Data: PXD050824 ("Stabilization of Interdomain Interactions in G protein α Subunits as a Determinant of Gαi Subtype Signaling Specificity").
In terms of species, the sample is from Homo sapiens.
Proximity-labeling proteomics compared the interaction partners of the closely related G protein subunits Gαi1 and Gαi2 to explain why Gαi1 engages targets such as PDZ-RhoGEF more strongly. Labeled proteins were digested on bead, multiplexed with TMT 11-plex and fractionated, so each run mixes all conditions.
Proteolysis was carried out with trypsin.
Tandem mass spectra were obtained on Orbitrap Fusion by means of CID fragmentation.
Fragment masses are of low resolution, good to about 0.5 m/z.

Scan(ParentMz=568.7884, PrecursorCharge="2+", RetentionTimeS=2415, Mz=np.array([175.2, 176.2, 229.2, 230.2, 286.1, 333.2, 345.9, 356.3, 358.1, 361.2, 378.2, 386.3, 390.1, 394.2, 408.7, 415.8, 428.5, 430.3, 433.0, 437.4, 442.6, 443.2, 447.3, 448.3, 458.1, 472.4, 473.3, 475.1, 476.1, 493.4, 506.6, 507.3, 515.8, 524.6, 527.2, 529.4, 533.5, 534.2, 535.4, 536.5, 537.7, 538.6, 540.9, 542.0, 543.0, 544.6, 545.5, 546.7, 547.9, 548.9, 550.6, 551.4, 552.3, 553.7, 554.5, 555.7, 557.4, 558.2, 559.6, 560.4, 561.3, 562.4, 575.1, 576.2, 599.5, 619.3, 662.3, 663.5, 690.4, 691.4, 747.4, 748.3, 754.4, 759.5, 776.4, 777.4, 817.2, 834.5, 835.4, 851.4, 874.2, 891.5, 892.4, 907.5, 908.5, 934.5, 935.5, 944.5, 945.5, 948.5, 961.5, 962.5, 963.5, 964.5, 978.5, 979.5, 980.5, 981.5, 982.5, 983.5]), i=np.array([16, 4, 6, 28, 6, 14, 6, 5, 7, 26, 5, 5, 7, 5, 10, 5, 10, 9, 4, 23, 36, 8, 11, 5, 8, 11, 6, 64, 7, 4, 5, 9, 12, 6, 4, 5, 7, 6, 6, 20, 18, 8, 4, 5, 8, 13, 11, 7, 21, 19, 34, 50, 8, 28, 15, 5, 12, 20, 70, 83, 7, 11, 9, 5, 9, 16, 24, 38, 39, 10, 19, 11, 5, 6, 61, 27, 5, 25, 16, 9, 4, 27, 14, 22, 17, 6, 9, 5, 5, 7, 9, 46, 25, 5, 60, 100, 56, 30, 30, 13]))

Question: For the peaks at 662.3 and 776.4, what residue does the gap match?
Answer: The distance between the peaks is 114.1, which fits the residue mass of asparagine (N), 114.0.

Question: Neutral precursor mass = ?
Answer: 1135.562 Da = 2 × (m/z − 1.00728).

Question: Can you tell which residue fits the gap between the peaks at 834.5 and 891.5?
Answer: Gap: 57.0 | Match: glycine (G) | Residue mass: 57.0

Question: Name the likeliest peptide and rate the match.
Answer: [TMT6plex]-MNSGAGSGAR (confidence 99%)

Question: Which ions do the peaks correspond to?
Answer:
  175.2 y1
  229.2 y2-NH3
  286.1 y3-NH3
  333.2 a1
  361.2 b1
  390.1 y4
  447.3 y5 or a2
  534.2 a3
  559.6 precursor-H2O++
  562.4 b3
  619.3 b4
  662.3 y8
  690.4 b5
  691.4 b5 isotope
  747.4 b6
  748.3 b6 isotope
  776.4 y9
  777.4 y9 isotope
  834.5 b7
  835.4 b7 isotope
  891.5 b8
  892.4 b8 isotope
  934.5 a9
  944.5 b9-H2O
  945.5 b9-NH3
  962.5 b9
  963.5 b9 isotope

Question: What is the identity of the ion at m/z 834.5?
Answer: m/z 834.5 is b7: the first 7 residues (MNSGAGS), charge 1+.

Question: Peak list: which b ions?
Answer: b1, b3, b4, b5, b6, b7, b8 and b9.